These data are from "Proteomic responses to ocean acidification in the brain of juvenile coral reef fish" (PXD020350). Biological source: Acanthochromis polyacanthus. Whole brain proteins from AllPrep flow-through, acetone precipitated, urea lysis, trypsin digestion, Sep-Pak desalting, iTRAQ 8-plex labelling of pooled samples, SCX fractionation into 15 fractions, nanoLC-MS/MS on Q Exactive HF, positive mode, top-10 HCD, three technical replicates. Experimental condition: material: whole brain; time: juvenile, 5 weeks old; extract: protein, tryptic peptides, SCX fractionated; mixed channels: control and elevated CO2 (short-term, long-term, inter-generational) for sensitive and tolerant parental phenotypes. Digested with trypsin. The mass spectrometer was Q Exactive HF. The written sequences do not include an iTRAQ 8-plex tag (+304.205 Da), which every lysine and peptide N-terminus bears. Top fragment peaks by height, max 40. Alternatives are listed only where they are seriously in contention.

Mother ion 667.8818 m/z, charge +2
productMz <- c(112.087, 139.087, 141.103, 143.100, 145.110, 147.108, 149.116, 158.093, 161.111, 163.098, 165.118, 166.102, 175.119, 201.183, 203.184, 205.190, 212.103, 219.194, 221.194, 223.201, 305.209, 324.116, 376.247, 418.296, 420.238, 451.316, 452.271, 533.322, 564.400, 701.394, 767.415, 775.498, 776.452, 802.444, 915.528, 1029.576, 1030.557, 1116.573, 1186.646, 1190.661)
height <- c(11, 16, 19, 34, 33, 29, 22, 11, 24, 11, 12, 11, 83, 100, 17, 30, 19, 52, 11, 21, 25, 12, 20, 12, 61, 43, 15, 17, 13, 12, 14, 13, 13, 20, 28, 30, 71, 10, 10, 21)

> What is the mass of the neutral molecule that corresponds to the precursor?
Neutral mass: 1333.749 Da; formula: (m/z − 1.00728) × 2.

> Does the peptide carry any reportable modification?
No, there is none to report.

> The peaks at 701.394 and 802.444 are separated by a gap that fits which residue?
Peak-to-peak difference 101.050; matches threonine (T), residue mass 101.048.

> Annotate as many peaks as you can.
imm R-17 = 112.087, y1-17 = 158.093, y1 = 175.119, b1 = 420.238, b2 = 533.322, y7 = 701.394, b5 = 776.452, y8 = 802.444, y9 = 915.528

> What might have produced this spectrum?
1. DITAALAAER | 0.99

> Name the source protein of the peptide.
Interferon-induced GTP-binding protein Mx (A0A3Q1GH94), residues 247 to 256; it is shared, with other genes numbering 3.